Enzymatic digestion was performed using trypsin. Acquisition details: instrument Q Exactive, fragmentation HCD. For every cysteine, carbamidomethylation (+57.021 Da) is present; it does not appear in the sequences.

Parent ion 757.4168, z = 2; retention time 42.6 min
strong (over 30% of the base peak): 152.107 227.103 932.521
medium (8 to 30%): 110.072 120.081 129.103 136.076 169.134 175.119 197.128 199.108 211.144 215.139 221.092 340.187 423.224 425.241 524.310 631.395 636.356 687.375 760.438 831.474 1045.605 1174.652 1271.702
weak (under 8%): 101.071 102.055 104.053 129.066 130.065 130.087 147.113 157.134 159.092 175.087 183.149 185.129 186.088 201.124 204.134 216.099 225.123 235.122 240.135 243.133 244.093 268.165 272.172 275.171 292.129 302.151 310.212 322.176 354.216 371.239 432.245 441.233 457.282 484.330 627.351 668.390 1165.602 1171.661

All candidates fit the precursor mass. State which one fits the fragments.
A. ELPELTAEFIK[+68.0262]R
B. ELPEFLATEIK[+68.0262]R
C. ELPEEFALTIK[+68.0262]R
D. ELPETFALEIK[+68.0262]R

Pick A, ELPELTAEFIK[+68.0262]R. Counting the matched b and y ions gives 13 for A, 9 for B, 9 for C and 9 for D.

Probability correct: 99%
Labelled peaks: 102.055 -> a1 | 120.081 -> immonium F | 175.119 -> y1 | 215.139 -> a2 | 225.123 -> b2-H2O | 243.133 -> b2 | 322.176 -> b3-H2O | 340.187 -> b3 | 354.216 -> y2-NH3 | 371.239 -> y2 | 441.233 -> int PELT | 457.282 -> int FIK[+68.0262] | 484.330 -> y3 | 627.351 -> y10-H2O++ | 631.395 -> y4 | 636.356 -> y10++ | 760.438 -> y5 | 831.474 -> y6 | 932.521 -> y7 | 1045.605 -> y8 | 1174.652 -> y9 | 1271.702 -> y10